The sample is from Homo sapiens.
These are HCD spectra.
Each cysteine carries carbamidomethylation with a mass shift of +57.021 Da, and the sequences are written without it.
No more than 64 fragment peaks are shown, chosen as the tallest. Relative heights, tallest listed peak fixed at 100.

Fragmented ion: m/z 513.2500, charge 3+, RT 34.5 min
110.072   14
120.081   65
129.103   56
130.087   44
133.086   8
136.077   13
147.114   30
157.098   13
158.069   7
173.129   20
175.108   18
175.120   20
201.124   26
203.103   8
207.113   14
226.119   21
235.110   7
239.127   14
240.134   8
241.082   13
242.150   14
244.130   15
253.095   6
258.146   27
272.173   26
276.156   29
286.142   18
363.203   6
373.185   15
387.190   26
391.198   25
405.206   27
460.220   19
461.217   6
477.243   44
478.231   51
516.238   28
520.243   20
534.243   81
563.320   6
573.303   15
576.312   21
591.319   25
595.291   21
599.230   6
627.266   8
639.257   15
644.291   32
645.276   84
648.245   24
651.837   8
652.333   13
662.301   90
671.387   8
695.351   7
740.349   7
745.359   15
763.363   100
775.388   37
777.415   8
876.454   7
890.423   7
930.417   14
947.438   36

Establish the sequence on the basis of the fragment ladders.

The precursor sits at m/z 513.2500 with charge 3+, so the neutral mass is 1536.728 Da.

Series: y; read from: C-terminus; start: water plus a proton (19.018):
y1 147.114: +128.096 = K
y2 276.156: +129.042 = E
y3 405.206: +129.050 = E
y4 534.243: +129.037 = E
y5 662.301: +128.058 = Q
y6 775.388: +113.087 = L/I
y7 890.423: +115.035 = D
y8 947.438: +57.015 = G
Subtracting the last y ion from MH+: 590.30 = a stretch of undetermined residues

b ions in order from the N-terminus, measured from a proton (1.007):
b2 244.130: +243.123 = a gap consistent with D + K, or R + S
b3 391.198: +147.068 = F
b4 478.231: +87.033 = S
b5 591.319: +113.088 = L/I
b7 763.363: +172.044 = a gap consistent with D + G
b8 876.454: +113.091 = L/I

That gives <gap 243.123>FSLGDLQEEEK; these steps do not settle the rest. I and L are not distinguished.

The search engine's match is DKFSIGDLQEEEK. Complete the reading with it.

The gap of 243.123 is DK, calculated 243.122.
Peptide mass: 1536.731 Da (calculated).

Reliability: very strong
Annotation: imm(F) = 120.081 | y1-H2O = 129.103 | y1-NH3 = 130.087 | y1 = 147.114 | internal SI-CO = 173.129 | internal SI = 201.124 | y3(2+) = 203.103 | internal FS-CO = 207.113 | b2-H2O = 226.119 | internal FS = 235.110 | internal LQ = 242.150 | b2 = 244.130 | y2-H2O = 258.146 | y2 = 276.156 | internal IGD = 286.142 | a3 = 363.203 | b3-H2O = 373.185 | y3-H2O = 387.190 | b3 = 391.198 | y3 = 405.206 | b4-H2O = 460.220 | b4 = 478.231 | y4-H2O = 516.238 | y4 = 534.243 | a5 = 563.320 | b5-H2O = 573.303 | b5 = 591.319 | y5-H2O = 644.291 | y5-NH3 = 645.276 | y5 = 662.301 | b7-H2O = 745.359 | b7 = 763.363 | y6 = 775.388 | b8 = 876.454 | y7 = 890.423 | y8-NH3 = 930.417 | y8 = 947.438